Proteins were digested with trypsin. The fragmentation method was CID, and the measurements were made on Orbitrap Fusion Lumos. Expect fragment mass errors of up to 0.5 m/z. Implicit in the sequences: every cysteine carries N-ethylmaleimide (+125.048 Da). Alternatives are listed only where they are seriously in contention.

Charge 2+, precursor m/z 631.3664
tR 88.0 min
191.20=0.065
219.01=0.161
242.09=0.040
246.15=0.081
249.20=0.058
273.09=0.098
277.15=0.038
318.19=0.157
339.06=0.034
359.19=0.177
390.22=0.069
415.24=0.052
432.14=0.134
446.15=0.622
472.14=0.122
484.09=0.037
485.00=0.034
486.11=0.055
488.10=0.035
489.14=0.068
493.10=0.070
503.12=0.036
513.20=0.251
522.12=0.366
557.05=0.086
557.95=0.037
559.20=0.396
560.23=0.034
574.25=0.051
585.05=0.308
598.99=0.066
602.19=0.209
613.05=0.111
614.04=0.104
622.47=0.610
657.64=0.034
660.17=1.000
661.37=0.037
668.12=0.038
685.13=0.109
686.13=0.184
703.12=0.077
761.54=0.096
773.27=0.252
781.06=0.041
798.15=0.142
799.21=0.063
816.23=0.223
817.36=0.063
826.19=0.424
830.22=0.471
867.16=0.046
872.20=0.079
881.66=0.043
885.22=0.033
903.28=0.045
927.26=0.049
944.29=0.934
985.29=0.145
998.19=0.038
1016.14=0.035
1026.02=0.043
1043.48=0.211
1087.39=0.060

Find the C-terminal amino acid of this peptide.
Arginine (R).

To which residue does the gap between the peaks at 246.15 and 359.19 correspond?
The distance between the peaks is 113.04, which fits the residue mass of leucine or isoleucine (L/I), 113.08.

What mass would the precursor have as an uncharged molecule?
Using (m/z − 1.00728) × 2, the mass is 1260.718 Da.

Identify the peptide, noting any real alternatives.
FAVNGLTLSLAR, high

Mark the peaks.
y6 660.17
y9 944.29
y4 446.15
precursor-H2O 2+ 622.47
y8 830.22
y5 559.20
y10 2+ 522.12
y7 773.27
y10-H2O 2+ 513.20
b8 816.23
y10 1043.48
b6 602.19
b7-NH3 686.13
y3 359.19
b2 219.01
b3 318.19
b8-H2O 798.15
b4 432.14
b5-NH3 472.14
b7-H2O 685.13
y2 246.15
b7 703.12
b5 489.14
b8 iso1 817.36
b11 1087.39
b4-NH3 415.24
a6 574.25
b9 903.28
y6 iso1 661.37
y5 iso1 560.23
b9-H2O 885.22

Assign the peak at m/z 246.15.
m/z 246.15 corresponds to y2, i.e. the last 2 residues (AR), charge 1+.

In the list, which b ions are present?
b2, b3, b4, b5, b6, b7, b8, b9 and b11.

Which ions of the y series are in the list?
y2, y3, y4, y5, y6, y7, y8, y9 and y10.

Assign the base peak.
The m/z 660.17 peak is y6, meaning the last 6 residues (TLSLAR), charge 1+.